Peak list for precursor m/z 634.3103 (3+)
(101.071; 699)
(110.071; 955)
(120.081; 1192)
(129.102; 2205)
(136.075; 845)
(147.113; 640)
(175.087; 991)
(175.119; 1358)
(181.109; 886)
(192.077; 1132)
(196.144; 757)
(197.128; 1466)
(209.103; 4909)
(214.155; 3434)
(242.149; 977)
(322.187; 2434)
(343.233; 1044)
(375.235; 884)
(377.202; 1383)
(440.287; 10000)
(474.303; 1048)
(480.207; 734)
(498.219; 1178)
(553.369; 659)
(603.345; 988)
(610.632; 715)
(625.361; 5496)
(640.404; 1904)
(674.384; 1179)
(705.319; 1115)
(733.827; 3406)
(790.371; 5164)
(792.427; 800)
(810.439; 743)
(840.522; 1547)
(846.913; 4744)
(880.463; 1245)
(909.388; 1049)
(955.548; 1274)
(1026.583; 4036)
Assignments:
- 175.119: y1 +R
- 377.202: y6²⁺
- 705.319: y12²⁺
- 733.827: y13²⁺ +G
- 790.371: y14²⁺ +L
- 846.913: y15²⁺ +L
- 610.632: y16³⁺ +H
- 209.103: b2 +AH
- 322.187: b3 +L
- 181.109: a2
- 110.071: imm. H
- 120.081: imm. F
- 136.075: imm. Y
Putative IDs:
1. AHLLGYGCFADYATSRR (90%)
Modifications: none | Formula: C84H125N25O24S | Bond coverage: 7 of 16 | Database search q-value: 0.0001 | Protein match: oligopeptidase A (Amuc_2167, B2UPU6) | Taxon: Akkermansia muciniphila | Measured neutral mass: 1899.909 Da | Order not shown by the fragments: Y6-D11, Y12-R16
Probably mixed in: QIADSLSIPPVK (2+, m/z 634.37): y1 147.113, b2 242.149, y3 343.233, y4 440.287, y5 553.369, y6 640.404, y8 840.522, y9 955.548, y10 1026.583

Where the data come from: The sample was sourced from Akkermansia muciniphila ATCC BAA-835. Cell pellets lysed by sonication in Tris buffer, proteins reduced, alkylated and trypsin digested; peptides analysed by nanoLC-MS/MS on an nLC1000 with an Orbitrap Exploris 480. Recorded for this sample: strain: MucT (ATCC BAA-835); material: cells; medium: basal medium; treatment: vehicle control; time: 12 h. Proteolytic enzyme: trypsin. The fragmentation method was HCD, and the measurements were made on Orbitrap Exploris 480.